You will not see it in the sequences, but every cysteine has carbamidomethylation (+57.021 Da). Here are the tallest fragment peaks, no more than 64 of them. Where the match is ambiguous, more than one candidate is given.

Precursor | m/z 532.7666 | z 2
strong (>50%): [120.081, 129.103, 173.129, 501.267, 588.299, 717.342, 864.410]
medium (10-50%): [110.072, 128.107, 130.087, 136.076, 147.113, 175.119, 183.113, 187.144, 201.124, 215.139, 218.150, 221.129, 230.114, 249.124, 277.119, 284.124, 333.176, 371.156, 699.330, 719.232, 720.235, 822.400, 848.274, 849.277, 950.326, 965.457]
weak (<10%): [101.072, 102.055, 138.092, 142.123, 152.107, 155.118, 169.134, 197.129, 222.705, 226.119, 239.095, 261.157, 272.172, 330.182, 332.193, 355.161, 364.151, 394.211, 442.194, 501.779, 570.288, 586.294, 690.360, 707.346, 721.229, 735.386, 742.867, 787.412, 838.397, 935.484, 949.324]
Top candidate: VTFESPADAK (secure)
Modifications: none | Molecular formula: C47H73N11O17 | Share of listed intensity explained: 67% | Order taken from the database: P6-A7
Identified fragments:
  120.081 imm F
  864.410 y8
  588.299 y6
  129.103 y1-H2O
  173.129 a2
  501.267 y5
  717.342 y7
  249.124 internal TF
  201.124 b2
  221.129 internal TF-CO
  965.457 y9
  277.119 internal FE
  147.113 y1
  218.150 y2
  284.124 internal PAD
  183.113 b2-H2O
  699.330 y7-H2O
  130.087 y1-NH3
  371.156 internal SPAD
  333.176 y3
  330.182 b3-H2O
  355.161 internal PADA
  102.055 imm E
  570.288 y6-H2O
  364.151 internal FES

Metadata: Sample organism: Homo sapiens. Sample conditions: material: bladder tissue; method: LC-MS/MS, Q Exactive HF. Fragmentation | HCD.